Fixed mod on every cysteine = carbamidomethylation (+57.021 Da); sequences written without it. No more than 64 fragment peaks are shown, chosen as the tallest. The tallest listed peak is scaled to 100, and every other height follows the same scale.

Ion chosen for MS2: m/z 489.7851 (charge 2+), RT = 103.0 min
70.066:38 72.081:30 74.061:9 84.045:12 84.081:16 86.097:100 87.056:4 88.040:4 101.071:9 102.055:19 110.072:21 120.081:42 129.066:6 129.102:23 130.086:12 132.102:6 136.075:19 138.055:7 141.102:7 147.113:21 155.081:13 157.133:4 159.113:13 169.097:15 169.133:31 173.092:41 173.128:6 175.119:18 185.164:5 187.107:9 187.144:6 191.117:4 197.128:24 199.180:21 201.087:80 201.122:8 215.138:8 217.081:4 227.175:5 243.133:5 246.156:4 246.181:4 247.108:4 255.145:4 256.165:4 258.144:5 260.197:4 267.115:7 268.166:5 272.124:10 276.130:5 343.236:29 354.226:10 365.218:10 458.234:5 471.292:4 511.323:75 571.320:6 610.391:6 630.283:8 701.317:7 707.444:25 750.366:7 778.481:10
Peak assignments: [(147.113, "y1 +K"), (246.181, "y2 +V"), (343.236, "y3 +P"), (511.323, "y5 +PA"), (256.165, "y5(2+)"), (610.391, "y6 +V"), (707.444, "y7 +P"), (354.226, "y7(2+)"), (778.481, "y8 +A"), (201.087, "b2 +AE"), (272.124, "b3 +A"), (129.102, "y1-H2O"), (130.086, "y1-NH3"), (173.092, "a2"), (141.102, "internal-AP-CO"), (169.097, "internal-AP"), (169.133, "internal-PV-CO"), (197.128, "internal-PV"), (268.166, "internal-APV"), (365.218, "internal-APVP"), (70.066, "imm. P"), (72.081, "imm. V"), (84.045, "imm. E-H2O"), (84.081, "imm. K-NH3"), (102.055, "imm. E")]
Leading candidate: AEAPVPAPVK 99%
PTMs: none; Monoisotopic mass: 977.5546 Da; Intensity explained: 57%; Bonds covered: 7 of 9; Species: Danio rerio; Neutral mass: 977.556 Da

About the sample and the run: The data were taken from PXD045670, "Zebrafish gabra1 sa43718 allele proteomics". Material from Danio rerio was analysed. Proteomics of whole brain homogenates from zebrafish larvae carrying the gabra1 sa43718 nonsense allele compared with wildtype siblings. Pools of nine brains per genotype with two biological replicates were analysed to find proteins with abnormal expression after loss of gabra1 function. The sample: material: whole brain homogenate. Proteins were cut into peptides with trypsin. The mass spectrometer was Q Exactive.